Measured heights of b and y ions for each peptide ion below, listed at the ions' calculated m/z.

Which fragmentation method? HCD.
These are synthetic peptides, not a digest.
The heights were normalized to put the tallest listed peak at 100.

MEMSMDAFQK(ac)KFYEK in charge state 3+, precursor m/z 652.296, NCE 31
147.113 : 20.00% [y1];
261.090 : 93.02% [b2];
276.155 : 17.00% [y2];
392.131 : 6.00% [b3];
439.219 : 24.00% [y3];
479.163 : 2.00% [b4];
506.777 : 3.00% [y7++];
580.311 : 13.00% [y8++];
586.287 : 30.00% [y4];
615.830 : 31.01% [y9++];
673.343 : 35.01% [y10++];
714.382 : 27.00% [y5];
738.863 : 35.01% [y11++];
782.379 : 89.01% [y12++];
847.899 : 100.00% [y13++];
884.488 : 30.00% [y6];
912.421 : 37.01% [y14++];
1012.546 : 25.00% [y7];
1159.615 : 32.01% [y8];
1230.652 : 18.99% [y9];
1345.679 : 18.01% [y10];
1476.719 : 5.00% [y11];
1563.751 : 6.00% [y12]

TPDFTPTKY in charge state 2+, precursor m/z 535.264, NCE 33
182.081 : 29.00% [y1];
199.108 : 45.00% [b2];
310.176 : 50.98% [y2];
314.135 : 34.01% [b3];
411.224 : 11.00% [y3];
436.213 : 3.00% [y7++];
444.727 : 3.00% [b8++];
461.203 : 47.00% [b4];
484.740 : 91.02% [y8++];
508.277 : 100.00% [y4];
562.251 : 33.01% [b5];
609.324 : 34.01% [y5];
659.304 : 11.00% [b6];
756.393 : 24.00% [y6];
760.351 : 9.00% [b7];
871.420 : 50.00% [y7];
888.446 : 3.00% [b8];
968.472 : 14.00% [y8]

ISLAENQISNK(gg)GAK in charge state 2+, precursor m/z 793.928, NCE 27
147.113 : 12.00% [y1];
201.123 : 21.00% [b2];
275.171 : 36.01% [y3];
314.207 : 13.00% [b3];
385.245 : 28.00% [b4];
517.309 : 15.00% [y4];
601.810 : 11.00% [y10++];
631.352 : 25.00% [y5];
637.328 : 39.99% [y11++];
685.357 : 23.00% [b12++];
693.870 : 75.98% [y12++];
718.384 : 100.00% [y6];
737.386 : 56.01% [y13++];
756.389 : 22.00% [b7];
831.468 : 85.99% [y7];
959.527 : 40.99% [y8];
1073.570 : 97.02% [y9];
1202.612 : 81.01% [y10];
1273.650 : 43.99% [y11]

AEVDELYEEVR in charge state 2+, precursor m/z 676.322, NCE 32
175.119 : 15.00% [y1];
201.087 : 100.00% [b2];
274.187 : 26.00% [y2];
300.155 : 8.00% [b3];
403.230 : 15.00% [y3];
415.182 : 7.00% [b4];
532.273 : 27.00% [y4];
544.225 : 4.00% [b5];
657.309 : 1.00% [b6];
695.336 : 79.98% [y5];
808.420 : 48.00% [y6];
937.463 : 38.99% [y7];
1052.490 : 83.98% [y8];
1151.558 : 45.00% [y9]

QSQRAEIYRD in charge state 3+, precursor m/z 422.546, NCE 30
216.098 : 6.00% [b2];
290.146 : 13.00% [y2];
453.209 : 100.00% [y3];
461.741 : 40.99% [y7++];
525.770 : 54.00% [y8++];
566.293 : 68.99% [y4];
569.286 : 68.02% [y9++];
695.336 : 27.00% [y5];
766.373 : 15.00% [y6]

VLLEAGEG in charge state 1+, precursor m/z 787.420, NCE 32
205.082 : 7.00% [y2];
213.160 : 100.00% [b2];
262.103 : 11.00% [y3];
326.244 : 39.99% [b3];
333.140 : 15.00% [y4];
455.286 : 18.01% [b4];
462.183 : 8.00% [y5];
526.324 : 6.00% [b5];
575.267 : 6.00% [y6];
583.345 : 6.00% [b6];
712.388 : 4.00% [b7]

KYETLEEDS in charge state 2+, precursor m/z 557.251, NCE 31
106.050 : 77.00% [y1];
221.077 : 100.00% [y2];
292.166 : 11.00% [b2];
350.119 : 13.00% [y3];
421.208 : 40.99% [b3];
479.162 : 8.00% [y4];
522.256 : 17.00% [b4];
635.340 : 66.99% [b5];
764.383 : 77.00% [b6];
893.425 : 56.98% [b7];
1008.452 : 60.99% [b8]

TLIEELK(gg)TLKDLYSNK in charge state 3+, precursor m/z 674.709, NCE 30
147.113 : 3.00% [y1];
215.139 : 37.01% [b2];
261.156 : 4.00% [y2];
328.223 : 3.00% [b3];
348.188 : 5.00% [y3];
457.266 : 2.00% [b4];
511.251 : 3.00% [y4];
541.298 : 2.00% [y9++];
586.308 : 1.00% [b5];
624.335 : 3.00% [y5];
662.367 : 9.00% [y10++];
718.909 : 10.00% [y11++];
739.362 : 5.00% [y6];
783.430 : 21.00% [y12++];
847.952 : 60.01% [y13++];
867.457 : 5.00% [y7];
904.494 : 100.00% [y14++];
941.530 : 2.00% [b7];
961.036 : 2.00% [y15++];
980.541 : 2.00% [y8];
1081.589 : 5.00% [y9];
1323.727 : 2.00% [y10]

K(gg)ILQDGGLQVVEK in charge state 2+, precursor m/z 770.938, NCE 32
147.113 : 12.00% [y1];
276.155 : 18.01% [y2];
356.229 : 29.00% [b2];
375.224 : 27.00% [y3];
469.313 : 30.00% [b3];
474.292 : 15.00% [y4];
597.372 : 7.00% [b4];
602.351 : 15.00% [y5];
649.869 : 17.00% [y12++];
829.478 : 30.00% [y8];
939.526 : 9.00% [b8];
944.505 : 40.99% [y9];
1067.584 : 9.00% [b9];
1072.563 : 29.00% [y10];
1166.653 : 11.00% [b10];
1185.647 : 100.00% [y11];
1298.731 : 18.01% [y12]